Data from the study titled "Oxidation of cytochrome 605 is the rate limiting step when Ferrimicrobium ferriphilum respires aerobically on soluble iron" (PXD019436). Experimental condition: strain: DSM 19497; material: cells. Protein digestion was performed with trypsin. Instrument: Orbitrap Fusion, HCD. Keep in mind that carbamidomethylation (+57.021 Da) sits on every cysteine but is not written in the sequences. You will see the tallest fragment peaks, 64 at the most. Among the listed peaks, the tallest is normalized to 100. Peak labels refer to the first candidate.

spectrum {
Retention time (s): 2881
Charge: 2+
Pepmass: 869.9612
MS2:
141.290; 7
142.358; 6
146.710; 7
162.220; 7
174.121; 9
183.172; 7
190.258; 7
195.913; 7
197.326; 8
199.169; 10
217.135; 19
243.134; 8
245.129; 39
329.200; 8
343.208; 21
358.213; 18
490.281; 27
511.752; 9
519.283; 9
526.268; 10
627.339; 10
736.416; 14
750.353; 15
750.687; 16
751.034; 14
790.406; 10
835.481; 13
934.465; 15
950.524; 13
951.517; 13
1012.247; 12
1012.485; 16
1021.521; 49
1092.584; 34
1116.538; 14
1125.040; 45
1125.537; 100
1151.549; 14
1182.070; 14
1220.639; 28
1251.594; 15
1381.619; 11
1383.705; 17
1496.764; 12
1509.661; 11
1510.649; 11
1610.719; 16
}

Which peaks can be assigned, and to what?
| m/z | ion |
|---|---|
| 343.208 | y3 +PAR |
| 490.281 | y4 +F |
| 736.416 | y6 +FV |
| 835.481 | y7 +V |
| 950.524 | y8 +D |
| 1092.584 | y10 +AA |
| 1220.639 | y11 +Q |
| 1383.705 | y12 +Y |
| 1496.764 | y13 +L |
| 243.134 | b2 +IE |
| 519.283 | b4 +LY |

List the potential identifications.
IELYQAADVFVFPAR (confidence 99%)

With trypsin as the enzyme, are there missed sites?
It has none.

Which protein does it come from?
GDP-mannose-dependent alpha-(1-6)-phosphatidylinositol monomannoside mannosyltransferase (pimB1, A0A0D8FXN8), residues 256 to 270.